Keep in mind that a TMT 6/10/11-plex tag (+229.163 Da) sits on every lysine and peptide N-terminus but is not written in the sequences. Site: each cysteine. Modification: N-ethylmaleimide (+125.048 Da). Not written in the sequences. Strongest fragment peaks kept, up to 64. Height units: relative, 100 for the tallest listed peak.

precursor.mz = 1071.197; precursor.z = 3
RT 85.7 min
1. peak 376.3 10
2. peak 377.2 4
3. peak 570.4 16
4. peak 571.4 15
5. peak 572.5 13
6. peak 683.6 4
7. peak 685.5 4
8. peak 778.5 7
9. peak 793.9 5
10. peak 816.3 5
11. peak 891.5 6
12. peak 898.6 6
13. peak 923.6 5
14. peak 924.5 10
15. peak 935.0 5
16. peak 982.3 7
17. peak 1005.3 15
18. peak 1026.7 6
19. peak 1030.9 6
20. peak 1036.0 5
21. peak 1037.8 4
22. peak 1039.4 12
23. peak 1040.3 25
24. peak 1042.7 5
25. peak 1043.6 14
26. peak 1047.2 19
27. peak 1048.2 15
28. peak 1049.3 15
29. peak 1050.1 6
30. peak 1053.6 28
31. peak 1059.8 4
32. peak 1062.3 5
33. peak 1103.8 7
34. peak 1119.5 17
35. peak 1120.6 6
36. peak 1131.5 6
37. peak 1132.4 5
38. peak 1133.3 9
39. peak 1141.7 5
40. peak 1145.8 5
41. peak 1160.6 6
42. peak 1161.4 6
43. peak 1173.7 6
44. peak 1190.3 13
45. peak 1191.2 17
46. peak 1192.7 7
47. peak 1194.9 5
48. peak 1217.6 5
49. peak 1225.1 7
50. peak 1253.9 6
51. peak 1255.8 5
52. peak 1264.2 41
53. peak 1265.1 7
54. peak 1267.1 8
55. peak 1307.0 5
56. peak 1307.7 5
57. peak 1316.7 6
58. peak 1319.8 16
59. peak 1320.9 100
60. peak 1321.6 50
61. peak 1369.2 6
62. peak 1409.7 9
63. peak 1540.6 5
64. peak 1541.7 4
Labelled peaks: y16 2+ = 1047.2, b8 = 1119.5, y1 = 376.3, b23-H2O 2+ = 1409.7, y20 2+ = 1267.1, b22 2+ = 1369.2, b8 iso1 = 1120.6, b6 = 891.5, y19 2+ = 1217.6, y11 = 1540.6, y11 iso1 = 1541.7
Interpretation: SSFQVLNNPQAQQGCSCGSSFSVK
Confidence: strong
Backbone bonds with an ion: 7 of 23; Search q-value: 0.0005; Organism: Mus musculus; Precursor neutral mass: 3210.569 Da

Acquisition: The origin of the sample is Mus musculus. The digest was prepared with trypsin. The mass spectrometer used was LTQ Orbitrap Velos, with CID as the fragmentation method. Fragment m/z values are accurate only to about 0.5.